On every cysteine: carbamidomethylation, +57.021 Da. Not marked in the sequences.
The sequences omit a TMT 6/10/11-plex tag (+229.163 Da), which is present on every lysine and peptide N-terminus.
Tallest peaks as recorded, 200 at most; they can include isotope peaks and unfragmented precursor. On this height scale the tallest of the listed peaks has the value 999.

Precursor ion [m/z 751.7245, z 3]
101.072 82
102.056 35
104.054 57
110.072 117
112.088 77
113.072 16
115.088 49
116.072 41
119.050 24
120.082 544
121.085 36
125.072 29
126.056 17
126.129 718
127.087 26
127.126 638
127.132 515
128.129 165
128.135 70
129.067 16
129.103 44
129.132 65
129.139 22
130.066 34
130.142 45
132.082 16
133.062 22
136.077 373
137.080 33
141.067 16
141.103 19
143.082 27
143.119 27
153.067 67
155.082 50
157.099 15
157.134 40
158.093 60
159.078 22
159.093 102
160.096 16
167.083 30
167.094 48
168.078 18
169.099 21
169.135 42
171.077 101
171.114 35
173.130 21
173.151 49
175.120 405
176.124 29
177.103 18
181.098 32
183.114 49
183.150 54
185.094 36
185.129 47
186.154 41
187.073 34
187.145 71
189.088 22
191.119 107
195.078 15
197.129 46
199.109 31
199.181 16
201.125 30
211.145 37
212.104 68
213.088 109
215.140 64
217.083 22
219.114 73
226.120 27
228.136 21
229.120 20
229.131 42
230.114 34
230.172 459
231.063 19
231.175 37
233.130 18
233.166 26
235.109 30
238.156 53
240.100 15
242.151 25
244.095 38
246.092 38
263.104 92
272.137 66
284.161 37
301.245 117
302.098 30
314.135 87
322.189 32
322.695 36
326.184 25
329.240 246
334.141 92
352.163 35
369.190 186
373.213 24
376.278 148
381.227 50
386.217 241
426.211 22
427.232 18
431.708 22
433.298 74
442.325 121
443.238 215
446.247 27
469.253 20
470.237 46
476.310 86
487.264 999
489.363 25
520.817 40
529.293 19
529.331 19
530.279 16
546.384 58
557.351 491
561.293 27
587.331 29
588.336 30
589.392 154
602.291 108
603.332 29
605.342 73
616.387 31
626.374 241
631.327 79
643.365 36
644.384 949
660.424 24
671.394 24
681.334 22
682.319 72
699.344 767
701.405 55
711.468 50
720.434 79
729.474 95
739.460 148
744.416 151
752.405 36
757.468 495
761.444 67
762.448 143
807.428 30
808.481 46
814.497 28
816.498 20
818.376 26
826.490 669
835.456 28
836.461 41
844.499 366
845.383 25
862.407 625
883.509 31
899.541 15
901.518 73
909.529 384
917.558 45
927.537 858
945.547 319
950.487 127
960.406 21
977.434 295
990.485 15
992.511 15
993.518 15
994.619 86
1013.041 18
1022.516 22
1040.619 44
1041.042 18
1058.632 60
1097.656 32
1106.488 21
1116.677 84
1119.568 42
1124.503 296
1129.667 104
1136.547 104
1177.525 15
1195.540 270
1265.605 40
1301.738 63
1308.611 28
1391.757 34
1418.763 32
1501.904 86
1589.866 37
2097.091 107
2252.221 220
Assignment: VLDSLSTLAFDYPDTPNR 99%
Modified residues: only the fixed ones
Chemical formula: C98[13C]4H158N23[15N]O33
Calculated mass: 2252.1528 Da
Precursor mass error: -0.5 ppm
Bond coverage: 16 of 17
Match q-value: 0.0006
Protein match: Lytic murein transglycosylase B (mltB, Q0KDG6)
Position in protein: 163-180
Precursor neutral mass: 2252.152 Da
Fragment matches:
112.09  immonium R-17
120.08  immonium F
121.09  immonium F+i
126.13  reporter
127.13  reporter
127.13  reporter
128.13  reporter
128.14  reporter
129.13  reporter
129.14  reporter
130.14  reporter
136.08  immonium Y
137.08  immonium Y+i
157.13  LA-28 internal
158.09  y1-17
171.08  ST-18 internal
171.11  TP-28 internal
173.13  SL-28 internal
175.12  y1
176.12  y1+i
181.10  TP-18 internal
183.11  SL-18 internal
185.09  PD-28 internal
185.13  LA internal
187.15  TL-28 internal
189.09  ST internal
191.12  AF-28 internal
197.13  TL-18 internal
199.11  TP internal
201.13  SL internal
212.10  PN internal
213.09  PD internal
215.14  TL internal
217.08  DT internal
219.11  AF internal
229.12  LD internal
230.17  intact tag
231.18  intact tag+i
235.11  FD-28 internal
263.10  FD internal
272.14  y2-17
301.25  a1
314.14  PDT internal
329.24  b1
334.14  AFD internal
369.19  y3-17
386.22  y3
431.71  y7^2
442.33  b2
469.25  y4-18
470.24  y4-17
487.26  y4
557.35  b3
602.29  y5
616.39  a4
626.37  b4-18
644.38  b4
681.33  y6-18
682.32  y6-17
699.34  y6
729.47  a5
739.46  b5-18
757.47  b5
826.49  b6-18
844.50  b6
845.38  y7-17
862.41  y7
917.56  a7
927.54  b7-18
945.55  b7
960.41  y8-17
977.43  y8
1040.62  b8-18
1058.63  b8
1106.49  y9-18
1124.50  y9
1129.67  b9
1177.53  y10-18
1195.54  y10
1391.76  b11

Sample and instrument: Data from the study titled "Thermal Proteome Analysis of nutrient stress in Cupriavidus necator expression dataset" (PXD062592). The sample is from Cupriavidus necator H16. Experimental condition: strain: H16; material: cells. Proteins were cut into peptides with trypsin. The peptides were measured on Q Exactive. Processing: isotope clusters collapsed and converted to charge 1; other peaks left as measured.